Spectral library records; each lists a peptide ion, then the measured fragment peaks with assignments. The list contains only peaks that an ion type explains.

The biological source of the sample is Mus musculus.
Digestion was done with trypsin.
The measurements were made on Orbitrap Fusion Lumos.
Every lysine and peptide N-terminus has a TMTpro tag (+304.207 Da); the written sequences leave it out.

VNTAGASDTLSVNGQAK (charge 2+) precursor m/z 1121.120
300.133	8	int(NGQ)
305.214	68	cleaved tag
376.288	51	a1
404.283	93	b1
451.320	100	y1
490.331	13	a2
518.325	46	b2
522.358	89	y2
591.378	16	a3
619.373	42	b3
650.413	17	y3
662.415	17	a4
690.412	51	b4
707.438	46	y4
747.433	41	b5
790.473	13	a6
818.470	44	b6
821.479	88	y5
905.499	11	b7
920.548	25	y6
990.555	11	y7-NH3
1007.580	48	y7
1020.527	45	b8
1112.113	12	p-H2O^2
1217.636	12	b10-NH3
1221.719	20	y9
1234.662	24	b10
1303.686	21	b11-H2O
1321.690	29	b11
1336.732	11	y10
1402.758	11	b12-H2O
1423.776	18	y11
1534.800	21	b13
1551.830	15	y13
1837.963	16	y16
Certainty: very strong, 99%

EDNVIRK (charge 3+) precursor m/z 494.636
305.214	61	cleaved tag
352.241	6	y3-NH3^2
434.257	27	b1
451.319	52	y1
524.825	18	y6^2
549.283	78	b2
590.394	66	y2-NH3
635.332	6	a3
663.325	84	b3
703.478	31	y3-NH3
734.399	20	a4
762.394	55	b4
875.475	12	b5
916.589	7	y5-NH3
933.615	100	y5
1031.579	12	b6
Certainty: very strong, 99%

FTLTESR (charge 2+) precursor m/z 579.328
112.087	4	immonium R-NH3
120.081	4	immonium F
158.092	14	y1-NH3
175.118	43	y1
244.140	3	y2-H2O
245.124	17	y2-NH3
262.151	100	y2
305.214	18	cleaved tag
391.193	4	y3
424.287	6	a1
452.282	21	b1
475.215	5	y4-NH3
492.241	4	y4
535.314	6	b2-H2O
553.329	26	b2
605.324	6	y5
638.417	4	a3
648.402	4	b3-H2O
666.413	24	b3
706.373	14	y6
749.451	16	b4-H2O
767.460	21	b4
868.505	4	a5
878.490	7	b5-H2O
896.503	31	b5
Certainty: very strong, 99%

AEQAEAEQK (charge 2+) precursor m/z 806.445
305.214	50	cleaved tag
348.255	24	a1
376.252	58	b1
451.319	93	y1
505.295	44	b2
562.352	19	y2-NH3
579.377	33	y2
605.356	22	a3
633.352	77	b3
704.383	36	b4
779.456	67	y4
797.935	33	p-NH3^2
833.431	100	b5
904.471	54	b6
908.497	21	y5
979.538	29	y6
1033.511	37	b7
1161.564	28	b8
1236.640	30	y8
Certainty: very strong, 99%

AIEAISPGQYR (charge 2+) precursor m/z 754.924
136.075	37	immonium Y
175.118	96	y1
283.139	31	int(PGQ)
305.213	100	cleaved tag
348.256	27	a1
376.250	86	b1
446.204	26	int(PGQY)
489.331	26	b2
603.286	32	y5-NH3
618.376	36	b3
620.313	66	y5
689.413	64	b4
690.324	24	y6-NH3
707.344	28	y6
745.910	24	p-H2O^2
802.498	51	b5
889.531	32	b6
891.465	88	y8
1020.509	33	y9
1133.587	61	y10
1317.691	36	b10-NH3
Certainty: very strong, 99%